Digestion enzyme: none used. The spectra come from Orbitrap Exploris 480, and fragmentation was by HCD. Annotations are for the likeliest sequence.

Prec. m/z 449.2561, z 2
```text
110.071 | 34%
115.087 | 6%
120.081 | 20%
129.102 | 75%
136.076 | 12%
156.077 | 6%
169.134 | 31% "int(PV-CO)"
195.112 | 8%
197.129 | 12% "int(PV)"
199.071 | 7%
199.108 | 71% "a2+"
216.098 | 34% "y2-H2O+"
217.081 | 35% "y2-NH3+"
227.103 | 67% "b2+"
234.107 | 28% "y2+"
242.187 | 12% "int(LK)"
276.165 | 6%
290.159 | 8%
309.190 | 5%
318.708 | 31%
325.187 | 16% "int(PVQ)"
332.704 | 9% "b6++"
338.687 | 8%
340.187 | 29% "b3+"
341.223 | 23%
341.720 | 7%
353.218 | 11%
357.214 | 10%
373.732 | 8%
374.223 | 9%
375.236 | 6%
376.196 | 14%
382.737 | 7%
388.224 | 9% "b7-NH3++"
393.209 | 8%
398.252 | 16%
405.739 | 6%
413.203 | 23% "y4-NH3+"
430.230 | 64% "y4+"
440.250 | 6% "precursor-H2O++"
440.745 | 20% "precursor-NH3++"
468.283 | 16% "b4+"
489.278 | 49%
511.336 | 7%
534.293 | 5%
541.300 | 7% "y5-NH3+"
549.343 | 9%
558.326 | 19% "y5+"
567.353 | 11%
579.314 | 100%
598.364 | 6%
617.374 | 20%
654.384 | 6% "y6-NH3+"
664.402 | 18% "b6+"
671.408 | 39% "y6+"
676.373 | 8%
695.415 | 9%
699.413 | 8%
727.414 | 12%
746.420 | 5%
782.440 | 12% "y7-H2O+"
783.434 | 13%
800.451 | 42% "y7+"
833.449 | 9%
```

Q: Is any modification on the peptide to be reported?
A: None.

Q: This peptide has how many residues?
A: 8 residues.

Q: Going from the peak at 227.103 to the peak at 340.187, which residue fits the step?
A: The interval measures 113.084 and matches leucine or isoleucine (L/I), residue mass 113.084.

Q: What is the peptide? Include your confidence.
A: PELKPVQS
Probability correct: 99%